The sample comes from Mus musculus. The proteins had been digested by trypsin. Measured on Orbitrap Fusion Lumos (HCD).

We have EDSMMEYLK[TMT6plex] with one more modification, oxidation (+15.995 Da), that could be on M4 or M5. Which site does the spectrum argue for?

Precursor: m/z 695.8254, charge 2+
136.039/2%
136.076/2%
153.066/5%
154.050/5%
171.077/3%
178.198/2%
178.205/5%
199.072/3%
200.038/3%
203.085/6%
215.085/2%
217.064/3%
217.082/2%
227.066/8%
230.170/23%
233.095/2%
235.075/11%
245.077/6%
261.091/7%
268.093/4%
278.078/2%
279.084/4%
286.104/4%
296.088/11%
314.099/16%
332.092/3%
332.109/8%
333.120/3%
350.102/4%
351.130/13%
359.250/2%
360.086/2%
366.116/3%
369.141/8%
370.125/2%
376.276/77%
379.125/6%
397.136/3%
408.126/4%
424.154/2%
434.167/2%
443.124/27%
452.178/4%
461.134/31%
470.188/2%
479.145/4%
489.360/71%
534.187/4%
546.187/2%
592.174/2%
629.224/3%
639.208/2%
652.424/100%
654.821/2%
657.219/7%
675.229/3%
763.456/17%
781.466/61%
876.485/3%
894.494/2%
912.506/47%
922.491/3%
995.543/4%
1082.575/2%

The modification is placed on M4, which gives EDSM[Oxidation]MEYLK[TMT6plex]. A fit to b4 at 479.145 and y5 at 912.506 is obtained with M4 and not with M5.

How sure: secure, 99%
Ion assignments: 136.08 imm. Y, 217.06 int SM[Oxidation]-H2O, 217.08 a2, 227.07 b2-H2O, 230.17 tag ion, 233.10 int ME-CO, 235.08 int SM[Oxidation], 245.08 b2, 261.09 int ME, 279.08 int M[Oxidation]M, 314.10 b3-H2O, 332.09 int DSM[Oxidation]-H2O, 332.11 b3, 350.10 int DSM[Oxidation], 359.25 y1-NH3, 366.12 int SM[Oxidation]M, 376.28 y1, 408.13 int M[Oxidation]ME, 424.15 int MEY, 461.13 b4-H2O, 479.15 b4, 489.36 y2, 546.19 b5-CH4SO, 592.17 b5-H2O, 652.42 y3, 675.23 b6-CH4SO, 763.46 y4-H2O, 781.47 y4, 894.49 y5-H2O, 912.51 y5, 995.54 y6-CH4SO, 1082.58 y7-CH4SO